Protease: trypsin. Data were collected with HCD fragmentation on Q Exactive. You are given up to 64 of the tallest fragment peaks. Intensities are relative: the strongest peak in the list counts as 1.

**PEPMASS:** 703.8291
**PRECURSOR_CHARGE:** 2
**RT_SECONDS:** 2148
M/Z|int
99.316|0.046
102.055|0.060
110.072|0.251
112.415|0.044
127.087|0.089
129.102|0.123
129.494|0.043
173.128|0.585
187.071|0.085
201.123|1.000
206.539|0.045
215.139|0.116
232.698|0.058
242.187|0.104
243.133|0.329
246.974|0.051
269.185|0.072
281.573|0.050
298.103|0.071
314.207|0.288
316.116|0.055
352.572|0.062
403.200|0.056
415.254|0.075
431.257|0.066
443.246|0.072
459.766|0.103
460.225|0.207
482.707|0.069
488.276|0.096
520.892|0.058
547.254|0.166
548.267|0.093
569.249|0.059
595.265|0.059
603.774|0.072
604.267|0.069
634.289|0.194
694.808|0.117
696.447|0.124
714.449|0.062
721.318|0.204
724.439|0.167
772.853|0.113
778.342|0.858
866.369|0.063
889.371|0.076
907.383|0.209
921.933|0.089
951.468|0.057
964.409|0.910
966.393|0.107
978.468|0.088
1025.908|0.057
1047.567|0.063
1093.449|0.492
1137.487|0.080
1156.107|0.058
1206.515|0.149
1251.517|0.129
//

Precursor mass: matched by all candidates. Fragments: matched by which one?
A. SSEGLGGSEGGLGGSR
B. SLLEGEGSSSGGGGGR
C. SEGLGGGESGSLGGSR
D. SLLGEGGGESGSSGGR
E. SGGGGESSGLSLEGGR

Choice B, SLLEGEGSSSGGGGGR. The b and y ions that match come to 0 for A, 15 for B, 0 for C, 6 for D and 0 for E.

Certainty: very high
Peak assignments: 201.123 is b2 | 964.409 is y12 | 778.342 is y10 | 173.128 is a2 | 1093.449 is y13 | 243.133 is internal-LE | 314.207 is b3 | 907.383 is y11 | 460.225 is y6 | 721.318 is y9 | 634.289 is y8 | 547.254 is y7 | 1206.515 is y14 | 215.139 is internal-LE-CO | 187.071 is internal-EG | 889.371 is y11-H2O | 415.254 is a4 | 443.246 is b4 | 603.774 is y14 2+ | 482.707 is y12 2+ | 102.055 is imm E | 595.265 is y14-NH3 2+ | 403.200 is y5